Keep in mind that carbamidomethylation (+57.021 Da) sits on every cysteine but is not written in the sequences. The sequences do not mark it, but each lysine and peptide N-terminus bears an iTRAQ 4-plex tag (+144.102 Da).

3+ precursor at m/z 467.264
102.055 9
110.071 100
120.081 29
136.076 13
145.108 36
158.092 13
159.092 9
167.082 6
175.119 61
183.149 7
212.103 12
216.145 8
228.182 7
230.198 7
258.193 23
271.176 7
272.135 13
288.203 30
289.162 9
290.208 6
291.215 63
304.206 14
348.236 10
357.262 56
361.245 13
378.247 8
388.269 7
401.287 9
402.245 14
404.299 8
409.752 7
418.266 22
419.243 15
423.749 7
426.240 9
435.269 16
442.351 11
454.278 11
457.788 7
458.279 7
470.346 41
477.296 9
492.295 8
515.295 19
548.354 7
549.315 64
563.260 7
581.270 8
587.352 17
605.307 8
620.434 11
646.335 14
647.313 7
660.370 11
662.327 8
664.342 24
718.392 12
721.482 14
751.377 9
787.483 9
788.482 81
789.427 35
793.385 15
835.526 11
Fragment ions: y1 +R (175.119) | y2 +N (289.162) | y3 +I (402.245) | y4 +F (549.315) | y5 +N(deam) (664.342) | y6 +E (793.385) | b1 +I (258.193) | b2 +V (357.262) | b3 +I (470.346) | b4²⁺ +H (304.206) | b6²⁺ +EN(deam) (426.240) | y1-NH3 (158.092) | y2-NH3 (272.135) | y5-NH3 (647.313) | a1 (230.198) | a3 (442.351) | immonium E (102.055) | immonium H (110.071) | immonium F (120.081) | whole tag (145.108)
Peptide: IVIHEN(deam)FINR
Confidence in the match: secure, 99%
Mods: deamidation on N6 | Formula: C61[13C]3H102N17[15N]O17 | Share of listed intensity explained: 47% | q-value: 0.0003 | Precursor neutral mass: 1398.770 Da

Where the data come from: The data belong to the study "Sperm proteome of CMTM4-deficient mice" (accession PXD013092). Sample species: Mus musculus. Conditions of this sample: material: sperm; itraq mix: Cmtm4 knockout and wild type. For digestion, trypsin was used. Spectra from Q Exactive.